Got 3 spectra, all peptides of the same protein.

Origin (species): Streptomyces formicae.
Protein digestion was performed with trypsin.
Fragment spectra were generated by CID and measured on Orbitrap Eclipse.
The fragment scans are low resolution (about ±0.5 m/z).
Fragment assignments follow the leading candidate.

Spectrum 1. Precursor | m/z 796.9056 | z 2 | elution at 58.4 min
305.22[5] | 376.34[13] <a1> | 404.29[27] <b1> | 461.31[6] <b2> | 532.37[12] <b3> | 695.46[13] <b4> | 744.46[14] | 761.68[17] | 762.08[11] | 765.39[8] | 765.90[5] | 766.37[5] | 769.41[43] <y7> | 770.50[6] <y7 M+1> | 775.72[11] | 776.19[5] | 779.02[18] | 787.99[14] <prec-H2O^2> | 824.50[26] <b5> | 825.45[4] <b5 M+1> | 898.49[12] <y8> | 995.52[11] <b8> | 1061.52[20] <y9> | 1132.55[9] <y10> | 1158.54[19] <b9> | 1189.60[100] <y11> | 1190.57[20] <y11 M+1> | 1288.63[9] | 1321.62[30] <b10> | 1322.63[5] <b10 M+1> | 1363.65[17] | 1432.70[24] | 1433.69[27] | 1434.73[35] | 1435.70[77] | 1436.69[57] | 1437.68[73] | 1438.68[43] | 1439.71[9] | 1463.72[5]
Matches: {"[TMTpro]-VGAYEGGGYYPR": "99%"}

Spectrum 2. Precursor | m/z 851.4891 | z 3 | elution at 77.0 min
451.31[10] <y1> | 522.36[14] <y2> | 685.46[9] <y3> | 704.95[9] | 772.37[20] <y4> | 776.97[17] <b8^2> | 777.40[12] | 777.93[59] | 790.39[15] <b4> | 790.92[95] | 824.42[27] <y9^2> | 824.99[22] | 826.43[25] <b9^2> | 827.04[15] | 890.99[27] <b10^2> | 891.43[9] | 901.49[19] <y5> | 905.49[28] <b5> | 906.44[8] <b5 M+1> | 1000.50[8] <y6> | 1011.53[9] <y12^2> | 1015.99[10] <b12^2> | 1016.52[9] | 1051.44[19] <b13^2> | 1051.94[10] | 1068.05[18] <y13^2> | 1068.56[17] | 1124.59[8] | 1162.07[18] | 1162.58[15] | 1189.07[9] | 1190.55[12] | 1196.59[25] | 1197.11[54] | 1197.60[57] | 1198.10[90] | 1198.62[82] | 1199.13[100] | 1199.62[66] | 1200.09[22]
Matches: {"[TMTpro]-LLC[Carbamidomethyl]VDTNK[TMTpro]VESYAK[TMTpro]": "99%"}

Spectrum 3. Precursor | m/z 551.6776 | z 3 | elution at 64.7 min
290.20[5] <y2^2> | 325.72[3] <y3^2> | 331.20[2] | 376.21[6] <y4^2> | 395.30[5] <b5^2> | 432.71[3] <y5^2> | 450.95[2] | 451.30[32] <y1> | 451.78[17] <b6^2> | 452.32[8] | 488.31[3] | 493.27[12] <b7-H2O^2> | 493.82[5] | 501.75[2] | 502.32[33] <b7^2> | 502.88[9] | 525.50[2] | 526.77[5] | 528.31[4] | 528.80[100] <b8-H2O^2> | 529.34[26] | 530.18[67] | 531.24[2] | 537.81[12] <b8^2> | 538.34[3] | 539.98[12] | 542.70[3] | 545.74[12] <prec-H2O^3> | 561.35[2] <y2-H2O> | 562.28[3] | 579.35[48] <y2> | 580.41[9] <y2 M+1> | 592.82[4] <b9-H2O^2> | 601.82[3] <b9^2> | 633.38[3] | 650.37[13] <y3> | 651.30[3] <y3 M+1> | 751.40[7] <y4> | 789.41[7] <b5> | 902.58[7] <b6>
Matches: {"[TMTpro]-LTAAQLTAQK[TMTpro]": "99%"}

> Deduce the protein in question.
Secreted protein (KY5_7878, A0A291QN11).

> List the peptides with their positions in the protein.
LLCVDTNKVESYAK (187-200), LTAAQLTAQK (284-293), VGAYEGGGYYPR (310-321).

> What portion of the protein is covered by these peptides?
36 of its 448 residues (8%).